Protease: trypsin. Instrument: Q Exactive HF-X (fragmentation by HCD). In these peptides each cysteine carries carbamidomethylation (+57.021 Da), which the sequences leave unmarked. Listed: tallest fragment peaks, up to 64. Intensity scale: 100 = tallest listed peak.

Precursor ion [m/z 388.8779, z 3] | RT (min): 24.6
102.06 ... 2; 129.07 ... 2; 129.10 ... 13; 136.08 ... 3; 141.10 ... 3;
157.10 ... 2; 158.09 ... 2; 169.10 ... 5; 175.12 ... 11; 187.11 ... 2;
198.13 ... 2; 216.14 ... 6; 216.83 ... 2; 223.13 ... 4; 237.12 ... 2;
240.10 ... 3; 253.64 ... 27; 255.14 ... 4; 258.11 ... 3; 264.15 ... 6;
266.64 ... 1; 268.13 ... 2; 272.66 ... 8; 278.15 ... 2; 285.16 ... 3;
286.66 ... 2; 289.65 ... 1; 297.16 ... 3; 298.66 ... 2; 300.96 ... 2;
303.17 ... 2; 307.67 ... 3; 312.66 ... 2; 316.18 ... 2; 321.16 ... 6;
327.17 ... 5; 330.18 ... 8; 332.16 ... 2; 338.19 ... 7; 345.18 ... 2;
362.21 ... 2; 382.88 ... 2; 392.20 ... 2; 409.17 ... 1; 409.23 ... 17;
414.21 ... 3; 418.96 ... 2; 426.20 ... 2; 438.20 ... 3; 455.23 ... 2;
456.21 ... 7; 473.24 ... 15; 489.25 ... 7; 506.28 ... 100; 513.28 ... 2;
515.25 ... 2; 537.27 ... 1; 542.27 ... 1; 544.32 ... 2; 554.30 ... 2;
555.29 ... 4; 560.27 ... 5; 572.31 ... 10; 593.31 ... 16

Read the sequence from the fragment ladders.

The precursor's neutral mass is 1163.612 Da, given m/z 388.8779 and charge 3+.

y series (read from the C-terminus; start 19.018, water plus a proton):
y1 175.12: +156.10 = R
y2 338.19: +163.07 = Y
y3 409.23: +71.04 = A
y4 506.28: +97.05 = P
y5 593.31: +87.03 = S
Intact peptide (MH+) less the final y ion: 571.31 = a stretch that the mass alone does not identify

Stepping through the b ions from the N-terminus, beginning from a proton (1.007):
b2 216.14: +215.13 = possibly K + S
b3 345.18: +129.04 = E
b4 473.24: +128.06 = Q
b5 572.31: +99.07 = V

These singly charged ions give only part of the sequence: [215.13]EQVSPAYR.

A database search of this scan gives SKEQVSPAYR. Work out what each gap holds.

215.13 = SK (calculated 215.127)
Whole peptide: calculated 1163.593 Da, measured 1163.612.

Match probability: 98%
Peak annotations: 102.06 (immonium E); 136.08 (immonium Y); 141.10 (int(PA-CO)); 158.09 (y1-NH3); 169.10 (int(PA)); 175.12 (y1); 187.11 (int(VS)); 198.13 (b2-H2O); 216.14 (b2); 237.12 (b4^2+); 240.10 (int(EQ-H2O)); 253.64 (y4^2+); 258.11 (int(EQ)); 278.15 (b5-NH3^2+); 286.66 (b5^2+); 297.16 (y5^2+); 321.16 (y2-NH3); 327.17 (b3-H2O); 330.18 (b6^2+); 332.16 (int(PAY)); 338.19 (y2); 345.18 (b3); 382.88 (p-H2O^3+); 392.20 (y3-NH3); 409.23 (y3); 455.23 (b4-H2O); 456.21 (b4-NH3); 473.24 (b4); 489.25 (y4-NH3); 506.28 (y4); 544.32 (a5); 554.30 (b5-H2O); 555.29 (b5-NH3); 572.31 (b5); 593.31 (y5)